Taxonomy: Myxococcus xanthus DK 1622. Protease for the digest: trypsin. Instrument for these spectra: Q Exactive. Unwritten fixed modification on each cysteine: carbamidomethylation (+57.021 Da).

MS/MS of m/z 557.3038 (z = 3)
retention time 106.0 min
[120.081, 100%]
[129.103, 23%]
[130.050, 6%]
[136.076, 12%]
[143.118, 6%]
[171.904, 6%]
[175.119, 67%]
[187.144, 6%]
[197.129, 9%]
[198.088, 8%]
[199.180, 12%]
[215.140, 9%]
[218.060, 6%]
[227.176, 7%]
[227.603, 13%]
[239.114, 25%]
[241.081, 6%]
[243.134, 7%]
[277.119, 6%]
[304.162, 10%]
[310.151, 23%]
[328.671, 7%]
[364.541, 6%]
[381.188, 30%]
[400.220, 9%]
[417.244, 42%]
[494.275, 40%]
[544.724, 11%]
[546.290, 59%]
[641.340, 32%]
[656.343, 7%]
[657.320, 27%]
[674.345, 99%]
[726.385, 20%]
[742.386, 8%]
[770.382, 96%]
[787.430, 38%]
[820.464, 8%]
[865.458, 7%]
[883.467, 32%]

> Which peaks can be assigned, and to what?
y1 = 175.119, y2 = 304.162, y3 = 417.244, y4 = 546.290, y5 = 674.345, y6 = 787.430, b2 = 239.114, b3 = 310.151, b4 = 381.188, b5 = 494.275, b6 = 641.340, b7 = 770.382, b8 = 883.467, y3-NH3 = 400.220, y5-NH3 = 657.320, y5-H2O^2 = 328.671, b8-H2O = 865.458, a7 = 742.386, int. LL-CO = 199.180, int. EL-CO = 215.140, int. LL = 227.176, int. EL = 243.134, int. FE = 277.119, immonium F = 120.081

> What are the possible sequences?
THAALFELLQELER
Confidence: 0.99
Other candidates: -

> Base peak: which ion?
The signal at m/z 120.081 is annotated immonium F: the immonium ion of phenylalanine.

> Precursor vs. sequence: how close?
Theoretical m/z 557.3018; mass error +3.6 ppm.

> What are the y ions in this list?
y1, y2, y3, y4, y5 and y6.

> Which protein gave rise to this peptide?
DNA helicase (MXAN_0520, Q1DEY4), residues 788 to 801.